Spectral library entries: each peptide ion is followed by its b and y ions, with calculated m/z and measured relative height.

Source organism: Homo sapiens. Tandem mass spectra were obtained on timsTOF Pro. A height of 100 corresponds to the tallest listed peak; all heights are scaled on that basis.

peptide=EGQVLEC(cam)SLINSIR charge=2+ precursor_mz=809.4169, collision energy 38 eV
375.235 -- 46.5 [y3],
414.198 -- 100.0 [b4],
715.446 -- 30.3 [y6],
802.478 -- 51.6 [y7],
962.509 -- 49.0 [y8],
1091.551 -- 74.2 [y9],
1204.635 -- 48.4 [y10],
1303.704 -- 40.6 [y11]

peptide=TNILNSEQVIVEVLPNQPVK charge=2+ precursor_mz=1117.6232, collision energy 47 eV
329.182 -- 56.6 [b3],
343.234 -- 33.7 [y3],
442.266 -- 54.2 [b4],
471.293 -- 41.9 [y4],
556.309 -- 16.6 [b5],
643.341 -- 43.4 [b6],
682.388 -- 100.0 [y6],
772.384 -- 30.7 [b7],
795.472 -- 62.5 [y7],
894.541 -- 25.9 [y8],
900.442 -- 33.2 [b8],
999.511 -- 53.2 [b9],
1023.583 -- 32.7 [y9],
1112.595 -- 35.1 [b10],
1122.652 -- 37.1 [y10],
1211.663 -- 35.6 [b11],
1235.736 -- 32.7 [y11],
1334.804 -- 22.9 [y12],
1439.774 -- 31.2 [b13]

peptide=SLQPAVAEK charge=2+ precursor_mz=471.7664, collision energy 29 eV
329.182 -- 16.5 [b3],
347.193 -- 30.4 [y3],
446.261 -- 29.4 [y4],
517.298 -- 21.7 [y5],
596.340 -- 26.3 [b6],
614.351 -- 100.0 [y6],
742.409 -- 41.7 [y7]

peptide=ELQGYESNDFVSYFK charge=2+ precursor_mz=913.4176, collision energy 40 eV
371.193 -- 85.3 [b3],
428.214 -- 33.5 [b4],
544.277 -- 51.0 [y4],
591.277 -- 79.2 [b5],
720.320 -- 82.6 [b6],
790.413 -- 27.5 [y6],
905.440 -- 32.9 [y7],
1019.483 -- 36.9 [y8],
1106.515 -- 100.0 [y9],
1235.558 -- 78.5 [y10],
1455.643 -- 40.9 [y12],
1583.701 -- 31.5 [y13]

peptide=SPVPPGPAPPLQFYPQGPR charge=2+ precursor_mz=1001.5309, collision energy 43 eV
284.160 -- 34.3 [b3],
329.193 -- 69.7 [y3],
478.266 -- 24.2 [b5],
535.287 -- 40.5 [b6],
554.305 -- 100.0 [y5],
703.377 -- 40.5 [b8],
717.368 -- 44.9 [y6],
992.495 -- 44.4 [y8],
1010.567 -- 46.1 [b11],
1299.684 -- 38.2 [y11],
1448.757 -- 26.4 [b14],
1467.774 -- 12.4 [y13]

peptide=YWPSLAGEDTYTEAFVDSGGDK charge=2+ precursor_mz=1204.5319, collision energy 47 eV
350.150 -- 59.1 [b2],
647.319 -- 100.0 [b5],
718.356 -- 77.4 [b6],
775.377 -- 25.8 [b7],
824.378 -- 95.7 [y8],
1120.495 -- 63.4 [b10]

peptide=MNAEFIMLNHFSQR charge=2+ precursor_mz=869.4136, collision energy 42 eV
246.091 -- 46.5 [b2],
317.128 -- 100.0 [b3],
390.210 -- 97.9 [y3],
446.170 -- 36.1 [b4],
537.278 -- 55.6 [y4],
593.239 -- 81.2 [b5],
674.337 -- 57.6 [y5],
706.323 -- 61.1 [b6],
788.380 -- 59.0 [y6],
901.464 -- 100.0 [y7],
1032.504 -- 99.3 [y8],
1145.588 -- 45.8 [y9],
1292.657 -- 27.1 [y10],
1348.618 -- 44.4 [b11],
1421.699 -- 26.4 [y11]

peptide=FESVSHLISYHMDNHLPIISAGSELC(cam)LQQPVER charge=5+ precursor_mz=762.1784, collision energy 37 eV
277.118 -- 44.8 [b2],
304.162 -- 53.0 [y2],
364.150 -- 35.2 [b3],
403.230 -- 42.2 [y3],
457.243 -- 55.2 [b8^2],
500.283 -- 50.9 [y4],
515.261 -- 35.6 [y8^2],
550.251 -- 18.3 [b5],
628.341 -- 100.0 [y5],
708.351 -- 48.7 [y12^2],
716.340 -- 51.3 [b12^2],
756.400 -- 83.1 [y6],
800.394 -- 47.4 [b7],
843.928 -- 42.2 [y15^2],
869.484 -- 30.0 [y7],
899.404 -- 28.3 [b15^2],
913.478 -- 24.4 [b8],
955.946 -- 71.7 [b16^2],
1005.538 -- 20.4 [y18^2],
1029.515 -- 24.8 [y8],
1117.557 -- 26.1 [b19^2],
1196.591 -- 19.6 [b21^2],
1333.139 -- 25.2 [b24^2],
1415.695 -- 10.0 [y12],
1573.764 -- 11.3 [y14]